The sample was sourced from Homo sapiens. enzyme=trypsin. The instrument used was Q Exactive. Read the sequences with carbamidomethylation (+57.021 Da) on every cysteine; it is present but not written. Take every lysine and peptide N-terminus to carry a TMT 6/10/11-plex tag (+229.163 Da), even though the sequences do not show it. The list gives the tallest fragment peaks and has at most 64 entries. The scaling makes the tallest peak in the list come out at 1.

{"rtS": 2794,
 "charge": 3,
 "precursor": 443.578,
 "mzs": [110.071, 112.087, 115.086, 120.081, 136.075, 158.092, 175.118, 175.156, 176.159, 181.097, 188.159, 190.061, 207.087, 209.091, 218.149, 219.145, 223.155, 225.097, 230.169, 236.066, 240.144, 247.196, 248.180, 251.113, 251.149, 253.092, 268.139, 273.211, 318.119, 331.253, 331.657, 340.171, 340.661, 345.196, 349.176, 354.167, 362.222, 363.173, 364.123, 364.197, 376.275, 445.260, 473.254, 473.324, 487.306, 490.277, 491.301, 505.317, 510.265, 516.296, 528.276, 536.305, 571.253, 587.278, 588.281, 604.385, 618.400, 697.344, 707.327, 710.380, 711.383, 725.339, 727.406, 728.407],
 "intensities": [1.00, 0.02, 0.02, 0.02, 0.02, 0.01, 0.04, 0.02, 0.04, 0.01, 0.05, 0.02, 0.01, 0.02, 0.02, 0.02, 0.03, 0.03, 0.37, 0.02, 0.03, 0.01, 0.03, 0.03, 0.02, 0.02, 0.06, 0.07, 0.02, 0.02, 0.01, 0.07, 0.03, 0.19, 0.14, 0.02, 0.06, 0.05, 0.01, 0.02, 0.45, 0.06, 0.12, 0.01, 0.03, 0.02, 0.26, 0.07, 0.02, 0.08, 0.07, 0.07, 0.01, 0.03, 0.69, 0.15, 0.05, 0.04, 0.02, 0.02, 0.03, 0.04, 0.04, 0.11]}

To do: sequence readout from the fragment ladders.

The 3+ precursor at m/z 443.578 corresponds to a neutral mass of 1327.712 Da.

y ladder, read from the C-terminal end, beginning with water plus a proton (19.018):
y1 376.275: +357.257 = K(+229.16)
y2 491.301: +115.026 = D
y3 604.385: +113.084 = L/I
Mass difference, last y ion to MH+: 724.33 = residues left unassigned

From the N-terminus, the b series, with one proton (1.007) as its origin:
b1 345.196: +344.189 = D with the terminal +229.16
b2 473.254: +128.058 = Q
b3 588.281: +115.027 = D
b4 725.339: +137.058 = H
(MH+ - H2O) less the final b ion: 585.37 = residues left unassigned

The matching sequence is DQDHLDK, which has a calculated mass of 1327.714 Da. The mass differences alone cannot distinguish L from I.

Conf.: confident, 99%
Peak labels:
imm H 110.071
HL-28 internal 223.155
DH-28 internal 225.097
intact tag 230.169
HL internal 251.149
DH internal 253.092
b1 345.196
b4-18^2 354.167
y4-18^2 362.222
b4^2 363.173
y1 376.275
a2 445.260
b2 473.254
y2 491.301
b3-17 571.253
b3 588.281
y3 604.385
a4 697.344
b4-18 707.327
b4 725.339